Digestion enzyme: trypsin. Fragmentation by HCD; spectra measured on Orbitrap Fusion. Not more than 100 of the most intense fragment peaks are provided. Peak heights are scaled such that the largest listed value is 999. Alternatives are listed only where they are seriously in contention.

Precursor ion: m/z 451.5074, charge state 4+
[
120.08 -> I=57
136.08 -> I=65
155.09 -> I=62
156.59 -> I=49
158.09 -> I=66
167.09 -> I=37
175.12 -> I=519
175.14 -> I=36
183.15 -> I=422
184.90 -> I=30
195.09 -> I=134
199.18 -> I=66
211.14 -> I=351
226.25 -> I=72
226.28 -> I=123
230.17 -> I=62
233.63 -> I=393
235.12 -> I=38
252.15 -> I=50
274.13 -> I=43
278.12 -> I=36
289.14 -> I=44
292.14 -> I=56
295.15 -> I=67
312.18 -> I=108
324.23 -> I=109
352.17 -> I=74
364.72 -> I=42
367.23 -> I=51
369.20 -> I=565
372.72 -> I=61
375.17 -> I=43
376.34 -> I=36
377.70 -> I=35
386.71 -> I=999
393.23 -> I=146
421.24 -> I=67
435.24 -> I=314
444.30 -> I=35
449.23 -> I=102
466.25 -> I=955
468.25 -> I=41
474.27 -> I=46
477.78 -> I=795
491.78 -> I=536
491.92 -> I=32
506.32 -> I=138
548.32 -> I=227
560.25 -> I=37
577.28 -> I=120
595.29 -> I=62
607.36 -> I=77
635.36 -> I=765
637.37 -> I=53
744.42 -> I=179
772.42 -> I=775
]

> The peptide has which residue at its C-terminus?
R = arginine.

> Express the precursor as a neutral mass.
Using (m/z − 1.00728) × 4, the mass is 1802.000 Da.

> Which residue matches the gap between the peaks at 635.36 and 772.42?
They sit 137.06 apart, and that matches histidine (H) (residue mass 137.06).

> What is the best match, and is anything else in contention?
(tmt)-YLEHPLLLEPGHR
Estimated probability: 0.99

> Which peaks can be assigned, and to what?
ion	m/z
y1	175.12
y2	312.18
y2++	156.59
y3	369.20
y4	466.25
y4++	233.63
y5	595.29
b1	393.23
b2	506.32
b3	635.36
b4	772.42
b4++	386.71
b5++	435.24
b6++	491.78
b7++	548.32
y1-NH3	158.09
y2-NH3	295.15
y3-NH3	352.17
y4-NH3	449.23
y5-H2O	577.28
y5-H2O++	289.14
a3	607.36
a4	744.42
int GH-CO	167.09
int PL-CO	183.15
int GH	195.09
int PL	211.14
int HP	235.12
int PGH	292.14
int PLL	324.23
imm. Y	136.08
cleaved tag	230.17

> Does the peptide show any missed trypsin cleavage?
Missed sites: 0.